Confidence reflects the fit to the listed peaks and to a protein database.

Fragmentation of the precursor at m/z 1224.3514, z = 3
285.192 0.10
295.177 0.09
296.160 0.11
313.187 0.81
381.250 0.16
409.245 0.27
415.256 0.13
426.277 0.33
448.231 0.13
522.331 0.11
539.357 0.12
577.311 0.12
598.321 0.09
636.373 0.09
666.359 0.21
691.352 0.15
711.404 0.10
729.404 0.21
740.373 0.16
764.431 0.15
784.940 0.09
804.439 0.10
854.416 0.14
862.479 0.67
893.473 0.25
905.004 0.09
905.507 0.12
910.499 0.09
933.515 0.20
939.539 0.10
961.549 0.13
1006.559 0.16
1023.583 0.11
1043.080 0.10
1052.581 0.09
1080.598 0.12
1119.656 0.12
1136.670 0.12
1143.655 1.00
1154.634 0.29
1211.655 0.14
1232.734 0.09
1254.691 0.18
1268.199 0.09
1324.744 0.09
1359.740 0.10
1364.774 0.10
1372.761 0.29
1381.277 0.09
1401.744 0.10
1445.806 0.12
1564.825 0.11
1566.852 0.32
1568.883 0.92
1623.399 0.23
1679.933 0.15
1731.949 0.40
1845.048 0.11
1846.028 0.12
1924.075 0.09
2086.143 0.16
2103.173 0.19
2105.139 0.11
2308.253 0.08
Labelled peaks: y4+ 415.256; y6+ 666.359; y8+ 862.479; y9+ 933.515; y11+ 1143.655; y13+ 1372.761; y15+ 1568.883; y15++ 784.940; y16+ 1731.949; y17+ 1845.048; y21+ 2308.253; y21++ 1154.634; y22++ 1211.655; y23++ 1268.199; y24++ 1324.744; y25++ 1381.277; y26++ 1445.806; y28++ 1566.852; y29++ 1623.399; y30++ 1679.933; b3+ 313.187; b4+ 426.277; b5+ 539.357; b8+ 910.499; b9+ 1023.583; b10+ 1136.670; b18+ 2103.173; y12-NH3+ 1254.691; b3-H2O+ 295.177; b3-NH3+ 296.160; b4-NH3+ 409.245; b5-NH3+ 522.331; b6-NH3+ 636.373; b7-NH3+ 764.431; b8-NH3+ 893.473; b9-NH3+ 1006.559; b10-NH3+ 1119.656; b11-NH3+ 1232.734; b16-H2O++ 905.004; b16-NH3++ 905.507; b17-H2O++ 961.549; b18-NH3+ 2086.143; b18-H2O++ 1043.080; a3+ 285.192; int. LAPV 381.250; int. PVHN 448.231; int. PTHQI 577.311; int. PTHQIY 740.373
What it could be: {"QALLLNQELLLNPTHQIYPVTQPLAPVHNPISV": 0.99}
Modifications: none
Elemental formula: C169H272N44O47
Precursor error: +2.1 ppm
Cleavages seen: 18 of 32
Protein match: Beta-casein (CSN2, P05814)
Stretches of unproven order: Q1-L3, N6-Q7, P13-Q16, P19-V20, T21-Q22, P23-L24, P26-V27, H28-N29, P30-V33

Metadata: Biological source: Homo sapiens. The study asks whether peptides from dietary cow's milk proteins pass into human breast milk. Breast milk from mothers drinking a cup of bovine milk daily was compared, in blinded assays, with milk from mothers on a strict dairy-free diet, using LC-MS/MS peptide identification alongside Western blot and ELISA. Sample conditions: material: breast milk. Spectra were acquired by HCD fragmentation.